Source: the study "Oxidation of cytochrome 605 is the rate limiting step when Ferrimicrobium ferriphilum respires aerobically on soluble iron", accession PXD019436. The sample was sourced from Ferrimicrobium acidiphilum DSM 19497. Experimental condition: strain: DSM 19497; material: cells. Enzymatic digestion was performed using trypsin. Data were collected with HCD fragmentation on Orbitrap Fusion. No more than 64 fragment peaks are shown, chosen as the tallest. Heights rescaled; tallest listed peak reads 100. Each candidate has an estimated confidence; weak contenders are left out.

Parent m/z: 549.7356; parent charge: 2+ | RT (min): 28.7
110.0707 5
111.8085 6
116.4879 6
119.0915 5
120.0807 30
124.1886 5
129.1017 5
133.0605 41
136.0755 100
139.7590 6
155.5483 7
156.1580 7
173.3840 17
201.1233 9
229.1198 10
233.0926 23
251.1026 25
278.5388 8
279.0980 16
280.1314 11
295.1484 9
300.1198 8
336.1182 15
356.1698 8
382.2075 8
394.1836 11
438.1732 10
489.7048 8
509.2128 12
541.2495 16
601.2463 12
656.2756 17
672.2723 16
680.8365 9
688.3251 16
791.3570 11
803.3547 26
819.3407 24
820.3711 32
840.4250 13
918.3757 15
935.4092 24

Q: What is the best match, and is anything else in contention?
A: YDGAGHAFFN - very strong, 99%

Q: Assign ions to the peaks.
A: 110.07 (imm H), 120.08 (imm F), 133.06 (y1), 136.08 (imm Y), 251.10 (a2), 279.10 (b2), 280.13 (y2), 336.12 (b3), 356.17 (internal HAF), 672.27 (b7), 819.34 (b8), 820.37 (y8), 918.38 (y9-NH3)

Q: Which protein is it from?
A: Carboxymethylenebutenolidase (clcD2, A0A0D8FRK6), residues 211 to 220.